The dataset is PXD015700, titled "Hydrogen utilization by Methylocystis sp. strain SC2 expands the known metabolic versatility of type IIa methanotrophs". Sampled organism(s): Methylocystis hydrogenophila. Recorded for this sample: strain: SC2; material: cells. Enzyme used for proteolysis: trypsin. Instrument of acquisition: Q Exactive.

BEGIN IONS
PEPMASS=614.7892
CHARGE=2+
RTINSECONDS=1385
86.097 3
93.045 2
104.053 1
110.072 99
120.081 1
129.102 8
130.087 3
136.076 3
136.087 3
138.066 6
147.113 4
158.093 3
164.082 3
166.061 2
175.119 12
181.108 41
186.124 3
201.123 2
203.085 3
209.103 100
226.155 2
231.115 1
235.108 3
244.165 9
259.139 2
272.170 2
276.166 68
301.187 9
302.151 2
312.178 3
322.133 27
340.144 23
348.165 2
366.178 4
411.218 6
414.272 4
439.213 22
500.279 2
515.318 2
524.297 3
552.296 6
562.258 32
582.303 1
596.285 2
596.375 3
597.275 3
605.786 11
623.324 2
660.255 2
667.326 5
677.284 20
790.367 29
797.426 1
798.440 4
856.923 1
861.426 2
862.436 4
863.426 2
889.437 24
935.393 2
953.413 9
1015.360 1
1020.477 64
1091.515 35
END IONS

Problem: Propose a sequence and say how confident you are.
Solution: HAMVIDGNDTR
Confidence in the match: 99%

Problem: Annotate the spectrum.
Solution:
  209.103 b2+
  110.072 immonium H
  276.166 y2+
  1020.477 y9+
  181.108 a2+
  1091.515 y10+
  562.258 y5+
  790.367 y7+
  322.133 b3-H2O+
  889.437 y8+
  340.144 b3+
  439.213 b4+
  677.284 y6+
  175.119 y1+
  605.786 p-H2O++
  953.413 b9+
  411.218 a4+
  552.296 b5+
  667.326 b6+
  203.085 int(AM)
  86.097 immonium L/I
  524.297 a5+
  158.093 y1-NH3+
  259.139 y2-NH3+
  302.151 int(AMV)
  660.255 y6-NH3+
  104.053 immonium M
  231.115 int(MV)

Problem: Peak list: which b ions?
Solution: b2, b3, b4, b5, b6 and b9.

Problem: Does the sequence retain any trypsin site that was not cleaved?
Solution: Zero.

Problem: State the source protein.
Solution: Endonuclease/exonuclease/phosphatase family protein (F7D13_15760, A0ABX6ELT9, Methylocystis rosea), residues 159 to 169 (other genes whose proteins hold it: 1).